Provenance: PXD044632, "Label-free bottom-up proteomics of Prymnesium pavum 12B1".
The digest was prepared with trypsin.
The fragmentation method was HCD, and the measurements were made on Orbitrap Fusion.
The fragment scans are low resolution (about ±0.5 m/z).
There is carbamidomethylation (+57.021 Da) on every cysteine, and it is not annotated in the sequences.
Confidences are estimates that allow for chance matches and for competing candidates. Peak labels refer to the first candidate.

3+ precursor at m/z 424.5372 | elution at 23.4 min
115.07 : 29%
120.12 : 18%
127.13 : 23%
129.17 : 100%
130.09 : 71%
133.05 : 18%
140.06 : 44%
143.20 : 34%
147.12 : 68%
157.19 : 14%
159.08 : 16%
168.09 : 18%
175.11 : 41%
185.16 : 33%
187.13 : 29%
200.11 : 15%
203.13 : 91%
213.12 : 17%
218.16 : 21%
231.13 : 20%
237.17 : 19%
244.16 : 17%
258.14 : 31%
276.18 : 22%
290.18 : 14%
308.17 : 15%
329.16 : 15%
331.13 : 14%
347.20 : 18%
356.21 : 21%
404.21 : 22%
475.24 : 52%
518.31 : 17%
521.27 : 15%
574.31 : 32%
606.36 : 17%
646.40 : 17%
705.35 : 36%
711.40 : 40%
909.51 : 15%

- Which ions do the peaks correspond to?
  129.17: y1-H2O
147.12: y1
203.13: a2
213.12: b2-H2O
231.13: b2
258.14: y2-H2O
276.18: y2
329.16: y3-H2O
347.20: y3
356.21: y7 2+
404.21: y4
475.24: y5
521.27: y10 2+
574.31: y6
711.40: y7

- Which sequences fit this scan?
  - TECGIHVAGAEK (confident, 99%)

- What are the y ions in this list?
  y1, y2, y3, y4, y5, y6, y7 and y10.